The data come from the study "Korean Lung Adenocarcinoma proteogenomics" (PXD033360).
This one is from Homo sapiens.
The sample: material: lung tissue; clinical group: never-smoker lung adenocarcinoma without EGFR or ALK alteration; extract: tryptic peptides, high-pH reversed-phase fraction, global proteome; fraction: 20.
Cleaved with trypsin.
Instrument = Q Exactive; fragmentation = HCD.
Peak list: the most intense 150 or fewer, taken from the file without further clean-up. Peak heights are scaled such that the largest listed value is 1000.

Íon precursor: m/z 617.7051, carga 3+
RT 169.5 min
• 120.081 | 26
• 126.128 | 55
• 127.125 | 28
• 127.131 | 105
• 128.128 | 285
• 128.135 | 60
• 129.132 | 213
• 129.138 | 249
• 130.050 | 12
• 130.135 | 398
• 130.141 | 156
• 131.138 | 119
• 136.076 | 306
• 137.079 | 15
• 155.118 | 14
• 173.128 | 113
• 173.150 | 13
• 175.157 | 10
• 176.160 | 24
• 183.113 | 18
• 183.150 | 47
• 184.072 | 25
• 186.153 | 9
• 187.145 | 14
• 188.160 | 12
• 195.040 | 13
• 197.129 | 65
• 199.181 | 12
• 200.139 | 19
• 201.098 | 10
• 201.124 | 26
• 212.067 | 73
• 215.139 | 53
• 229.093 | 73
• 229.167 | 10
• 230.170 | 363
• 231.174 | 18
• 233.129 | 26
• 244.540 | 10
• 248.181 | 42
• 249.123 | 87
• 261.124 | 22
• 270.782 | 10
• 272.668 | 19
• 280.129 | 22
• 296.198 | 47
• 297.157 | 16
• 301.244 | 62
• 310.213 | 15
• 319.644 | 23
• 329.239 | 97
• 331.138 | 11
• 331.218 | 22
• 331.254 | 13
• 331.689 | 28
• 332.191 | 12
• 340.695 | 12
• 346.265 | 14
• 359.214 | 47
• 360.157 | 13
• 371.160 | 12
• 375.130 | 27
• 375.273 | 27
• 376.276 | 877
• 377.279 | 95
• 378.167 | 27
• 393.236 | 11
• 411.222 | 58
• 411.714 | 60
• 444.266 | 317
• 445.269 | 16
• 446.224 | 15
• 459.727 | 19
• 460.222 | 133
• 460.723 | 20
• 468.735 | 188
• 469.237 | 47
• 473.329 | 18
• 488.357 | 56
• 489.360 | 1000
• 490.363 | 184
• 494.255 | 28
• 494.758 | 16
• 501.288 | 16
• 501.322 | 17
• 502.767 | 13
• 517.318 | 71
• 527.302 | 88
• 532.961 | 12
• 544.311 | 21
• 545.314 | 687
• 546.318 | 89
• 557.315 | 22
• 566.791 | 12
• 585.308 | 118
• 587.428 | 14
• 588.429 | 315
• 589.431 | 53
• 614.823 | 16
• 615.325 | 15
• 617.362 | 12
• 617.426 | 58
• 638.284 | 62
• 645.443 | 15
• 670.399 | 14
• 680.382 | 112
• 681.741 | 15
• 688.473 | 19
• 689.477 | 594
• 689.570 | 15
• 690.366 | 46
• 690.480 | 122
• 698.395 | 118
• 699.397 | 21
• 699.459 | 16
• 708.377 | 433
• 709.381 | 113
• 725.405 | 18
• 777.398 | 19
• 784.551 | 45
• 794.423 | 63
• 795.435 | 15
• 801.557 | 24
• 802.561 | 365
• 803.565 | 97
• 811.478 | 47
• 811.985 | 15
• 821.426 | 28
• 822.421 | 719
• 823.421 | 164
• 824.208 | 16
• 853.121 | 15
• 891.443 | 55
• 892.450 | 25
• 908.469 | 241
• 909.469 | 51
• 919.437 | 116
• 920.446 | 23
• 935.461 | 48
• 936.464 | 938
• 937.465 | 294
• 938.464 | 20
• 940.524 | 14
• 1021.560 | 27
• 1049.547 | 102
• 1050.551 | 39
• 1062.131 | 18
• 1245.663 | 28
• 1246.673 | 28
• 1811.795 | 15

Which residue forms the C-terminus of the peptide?
K, that is, lysine.

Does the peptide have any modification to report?
Yes, the peptide has a TMT 6/10/11-plex tag on the N-terminus and a TMT 6/10/11-plex tag on K12.

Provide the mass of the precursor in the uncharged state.
From (m/z − 1.00728) × 3 we get 1850.093 Da.

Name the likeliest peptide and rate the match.
[+229.1629]-VDTYNNILTVLK[+229.1629]
Assignment confidence: very high, 99%

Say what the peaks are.
m/z 489.36: y2
m/z 936.46: b6
m/z 376.28: y1
m/z 822.42: b5
m/z 545.31: b3
m/z 689.48: y4
m/z 708.38: b4
m/z 130.14: reporter
m/z 802.56: y5
m/z 230.17: whole tag
m/z 444.27: b2
m/z 588.43: y3
m/z 136.08: Imm-Y
m/z 937.47: b6 13C
m/z 128.13: reporter
m/z 129.14: reporter
m/z 908.47: a6
m/z 129.13: reporter
m/z 490.36: y2 13C
m/z 823.42: b5 13C
m/z 130.14: reporter
m/z 690.48: y4 13C
m/z 131.14: reporter
m/z 919.44: b6-NH3
m/z 173.13: internal-TV-CO
m/z 709.38: b4 13C
m/z 680.38: a4
m/z 127.13: reporter
m/z 1049.55: b7
m/z 803.57: y5 13C
m/z 329.24: b1
m/z 377.28: y1 13C
m/z 546.32: b3 13C
m/z 527.30: b3-H2O
m/z 229.09: internal-NN
m/z 517.32: a3
m/z 197.13: internal-LT-H2O
m/z 794.42: a5
m/z 301.24: a1
m/z 128.14: reporter
m/z 126.13: reporter
m/z 215.14: internal-LT
m/z 589.43: y3 13C
m/z 909.47: a6 13C
m/z 690.37: b4-H2O
m/z 784.55: y5-H2O
m/z 1050.55: b7 13C
m/z 1246.67: b9-H2O 13C
m/z 127.13: reporter
m/z 1245.66: b9-H2O
m/z 201.12: internal-TV
m/z 920.45: b6-NH3 13C
m/z 938.46: b6 13C2
m/z 231.17: whole tag 13C
m/z 183.11: internal-TV-H2O
m/z 445.27: b2 13C
m/z 137.08: Imm-Y 13C
m/z 187.15: internal-LT-CO
m/z 201.10: internal-NN-CO

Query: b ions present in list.
b1, b2, b3, b4, b5, b6 and b7.

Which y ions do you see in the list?
y1, y2, y3, y4 and y5.